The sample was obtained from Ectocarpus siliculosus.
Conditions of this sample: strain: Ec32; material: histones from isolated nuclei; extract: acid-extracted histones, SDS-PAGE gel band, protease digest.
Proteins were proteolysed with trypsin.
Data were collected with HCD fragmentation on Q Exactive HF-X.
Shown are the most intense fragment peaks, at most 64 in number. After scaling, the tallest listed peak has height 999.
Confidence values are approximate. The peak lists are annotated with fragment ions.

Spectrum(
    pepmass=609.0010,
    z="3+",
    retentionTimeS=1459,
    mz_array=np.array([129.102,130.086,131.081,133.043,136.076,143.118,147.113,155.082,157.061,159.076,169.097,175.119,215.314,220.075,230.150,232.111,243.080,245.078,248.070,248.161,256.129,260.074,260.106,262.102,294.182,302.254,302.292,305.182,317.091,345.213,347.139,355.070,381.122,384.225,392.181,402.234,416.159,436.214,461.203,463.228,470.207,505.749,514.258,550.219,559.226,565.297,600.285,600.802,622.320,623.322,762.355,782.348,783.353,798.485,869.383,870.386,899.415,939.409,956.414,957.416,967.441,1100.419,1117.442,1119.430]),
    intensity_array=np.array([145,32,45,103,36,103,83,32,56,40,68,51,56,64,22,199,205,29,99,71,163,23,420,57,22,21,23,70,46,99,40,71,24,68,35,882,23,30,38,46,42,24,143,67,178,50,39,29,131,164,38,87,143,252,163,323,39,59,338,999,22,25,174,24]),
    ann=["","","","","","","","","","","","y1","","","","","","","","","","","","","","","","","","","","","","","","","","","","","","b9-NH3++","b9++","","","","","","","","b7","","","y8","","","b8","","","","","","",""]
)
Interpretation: RGTMTNTHKPAATGIIR, 90%
Mods: none
Matched intensity: 7%
Bonds covered: 4 of 16
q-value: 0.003
Protein match: 40S ribosomal protein S19 (Esi_0187_0055, D7FP92)
Position in protein: 90-106
Taxon: Ectocarpus siliculosus
Observed mass: 1823.981 Da
Apparently also in the isolation window: VC(cam)SSC(cam)GYPGTK [z=2] - 147.113 [y1], 248.161 [y2], 260.106 [b2], 305.182 [y3], 347.139 [b3], 402.234 [y4], 565.297 [y5], 622.320 [y6], 782.348 [y7], 869.383 [y8], 956.414 [y9]